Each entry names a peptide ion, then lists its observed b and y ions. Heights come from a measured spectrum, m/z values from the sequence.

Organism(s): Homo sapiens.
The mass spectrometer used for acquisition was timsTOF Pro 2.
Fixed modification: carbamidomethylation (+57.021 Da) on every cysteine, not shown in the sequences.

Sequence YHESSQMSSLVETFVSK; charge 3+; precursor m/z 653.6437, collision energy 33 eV
333.213 / 65 "y3"
430.172 / 38 "b3"
517.204 / 42 "b4"
581.329 / 100 "y5"
604.236 / 7 "b5"
710.372 / 64 "y6"
732.295 / 21 "b6"
809.440 / 33 "y7"
863.335 / 64 "b7"
922.524 / 27 "y8"
950.367 / 8 "b8"
1009.556 / 33 "y9"
1037.399 / 20 "b9"
1096.589 / 49 "y10"

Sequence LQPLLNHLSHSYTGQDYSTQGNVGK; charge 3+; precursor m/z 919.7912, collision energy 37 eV
242.150 / 100 "b2"
339.203 / 55 "b3"
452.287 / 52 "b4"
474.267 / 21 "y5"
565.371 / 26 "b5"
620.844 / 43 "b11^2"
679.414 / 67 "b6"
703.373 / 78 "y7"
752.899 / 71 "b13^2"
790.405 / 41 "y8"
816.473 / 25 "b7"
871.392 / 43 "y16^2"
902.952 / 51 "b16^2"
914.908 / 57 "y17^2"
953.469 / 42 "y9"
1068.496 / 8 "y10"
1097.001 / 56 "y20^2"
1153.543 / 33 "y21^2"
1196.554 / 53 "y11"
1210.085 / 31 "y22^2"
1258.612 / 59 "y23^2"
1277.620 / 29 "b23^2"
1354.623 / 19 "y13"
1504.791 / 32 "b13"
1604.719 / 11 "y15"

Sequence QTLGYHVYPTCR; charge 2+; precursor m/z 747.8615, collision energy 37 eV
533.250 / 100 "y4"
696.313 / 38 "y5"
700.341 / 27 "b6"
795.382 / 36 "y6"
799.410 / 25 "b7"
932.441 / 27 "y7"
962.473 / 55 "b8"
1095.504 / 25 "y8"
1152.526 / 27 "y9"
1265.609 / 31 "y10"
1366.657 / 40 "y11"

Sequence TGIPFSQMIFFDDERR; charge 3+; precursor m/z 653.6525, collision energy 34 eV
288.148 / 40 "y4^2"
345.662 / 24 "y5^2"
460.263 / 27 "y3"
492.730 / 86 "y7^2"
575.290 / 70 "y4"
614.793 / 100 "y9^2"
678.822 / 33 "y10^2"
690.317 / 71 "y5"
722.338 / 62 "y11^2"
795.872 / 96 "y12^2"
837.385 / 28 "y6"
844.398 / 100 "y13^2"
929.451 / 28 "y15^2"
984.453 / 43 "y7"
1097.537 / 16 "y8"
1443.669 / 8 "y11"

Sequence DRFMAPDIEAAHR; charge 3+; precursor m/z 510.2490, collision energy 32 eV
383.215 / 57 "y3"
490.251 / 67 "y9^2"
583.295 / 100 "y5"
609.285 / 55 "b11^2"
621.281 / 58 "b5"
696.379 / 80 "y6"
718.334 / 81 "b6"
811.406 / 78 "y7"
833.361 / 63 "b7"

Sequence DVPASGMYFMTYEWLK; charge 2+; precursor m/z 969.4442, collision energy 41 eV
312.155 / 52 "b3"
446.276 / 100 "y3"
575.319 / 53 "y4"
658.286 / 36 "b7"
738.382 / 47 "y5"
839.430 / 63 "y6"
968.418 / 48 "b9"
970.470 / 51 "y7"
1117.539 / 31 "y8"
1280.602 / 59 "y9"

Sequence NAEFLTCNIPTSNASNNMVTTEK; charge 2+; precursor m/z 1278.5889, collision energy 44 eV
276.155 / 97 "y2"
462.198 / 85 "b4"
478.251 / 100 "y4"
575.282 / 92 "b5"
822.403 / 92 "y7"
836.361 / 46 "b7"
1023.478 / 42 "y9"
1063.488 / 69 "b9"
1208.558 / 74 "y11"
1493.690 / 35 "y14"

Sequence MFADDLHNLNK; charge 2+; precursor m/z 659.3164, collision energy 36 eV
261.156 / 38 "y2"
279.116 / 87 "b2"
350.153 / 38 "b3"
374.240 / 39 "y3"
465.180 / 62 "b4"
488.283 / 100 "y4"
625.342 / 30 "y5"
738.426 / 72 "y6"
830.350 / 40 "b7"
853.453 / 32 "y7"
944.393 / 15 "b8"
968.480 / 24 "y8"
1039.517 / 7 "y9"
1057.477 / 44 "b9"
1186.585 / 19 "y10"

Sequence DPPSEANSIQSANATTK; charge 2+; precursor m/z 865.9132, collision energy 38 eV
310.140 / 23 "b3"
349.208 / 73 "y3"
397.172 / 62 "b4"
534.288 / 58 "y5"
692.357 / 54 "y7"
711.294 / 50 "b7"
798.326 / 63 "b8"
820.416 / 40 "y8"
933.500 / 21 "y9"
1020.532 / 11 "y10"
1039.469 / 100 "b10"
1126.501 / 37 "b11"
1134.575 / 22 "y11"
1205.612 / 66 "y12"
1382.618 / 23 "b14"